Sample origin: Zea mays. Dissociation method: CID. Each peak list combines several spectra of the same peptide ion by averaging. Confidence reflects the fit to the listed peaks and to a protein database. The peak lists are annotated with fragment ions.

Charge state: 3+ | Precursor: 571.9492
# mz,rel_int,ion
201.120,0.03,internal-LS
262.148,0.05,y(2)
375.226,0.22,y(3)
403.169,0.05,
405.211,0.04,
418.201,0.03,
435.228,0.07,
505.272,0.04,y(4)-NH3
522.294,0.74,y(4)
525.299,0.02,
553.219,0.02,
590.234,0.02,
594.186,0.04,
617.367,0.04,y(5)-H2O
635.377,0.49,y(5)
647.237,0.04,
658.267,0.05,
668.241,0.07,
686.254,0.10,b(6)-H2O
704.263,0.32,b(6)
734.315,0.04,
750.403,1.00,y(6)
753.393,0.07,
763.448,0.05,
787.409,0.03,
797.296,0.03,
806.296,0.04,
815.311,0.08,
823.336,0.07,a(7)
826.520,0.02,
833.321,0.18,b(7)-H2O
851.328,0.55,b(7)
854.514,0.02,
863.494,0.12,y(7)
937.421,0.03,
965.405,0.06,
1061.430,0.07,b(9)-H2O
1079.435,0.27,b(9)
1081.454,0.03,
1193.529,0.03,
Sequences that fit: {"EKESDDFIDIFLSR": "confident"}
Molecular formula: C76H116N18O27
Calculated monoisotopic mass: 1712.8257 Da
Share of listed intensity explained: 81%
Bonds covered: 7 of 13
Order not shown by the fragments: E1-D6, S13-R14